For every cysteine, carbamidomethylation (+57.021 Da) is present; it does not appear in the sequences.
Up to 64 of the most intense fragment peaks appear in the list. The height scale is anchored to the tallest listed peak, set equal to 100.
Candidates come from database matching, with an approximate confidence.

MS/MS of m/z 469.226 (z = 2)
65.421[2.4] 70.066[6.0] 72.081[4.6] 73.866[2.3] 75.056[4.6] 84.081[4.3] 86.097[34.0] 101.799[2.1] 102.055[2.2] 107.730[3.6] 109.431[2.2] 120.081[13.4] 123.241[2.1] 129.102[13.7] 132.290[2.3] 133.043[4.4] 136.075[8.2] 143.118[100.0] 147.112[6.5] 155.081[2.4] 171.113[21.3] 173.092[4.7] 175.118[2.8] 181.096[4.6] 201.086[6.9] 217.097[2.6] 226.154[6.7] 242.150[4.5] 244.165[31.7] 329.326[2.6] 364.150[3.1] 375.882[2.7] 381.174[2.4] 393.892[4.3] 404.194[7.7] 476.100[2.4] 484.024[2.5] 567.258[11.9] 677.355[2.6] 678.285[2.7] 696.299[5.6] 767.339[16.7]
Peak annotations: y1 +K (147.112), y2 +P (244.165), y3 +C (404.194), y4 +Y (567.258), y5 +E (696.299), y6 +A (767.339), b2 +GI (171.113), b3 +A (242.150), y1-H2O (129.102), y2-H2O (226.154), y5-H2O (678.285), a2 (143.118), int AE-CO (173.092), int AE (201.086), int AEY (364.150), immonium P (70.066), immonium K-NH3 (84.081), immonium L/I (86.097), immonium E (102.055), immonium C(cam) (133.043), immonium Y (136.075)
Peptide candidates:
1) GIAEYCPK 99%
Modified residues: only the fixed ones
Molecular formula: C41H64N10O13S
Bond coverage: 6 of 7
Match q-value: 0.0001
Protein's organism: Aspergillus brasiliensis
Observed mass: 936.437 Da
Order taken from the database: G1-I2

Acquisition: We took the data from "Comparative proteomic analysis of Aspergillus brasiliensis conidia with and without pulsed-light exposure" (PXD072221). The analysed material came from Aspergillus brasiliensis CBS 101740. Digestion: trypsin. Recorded on Q Exactive HF.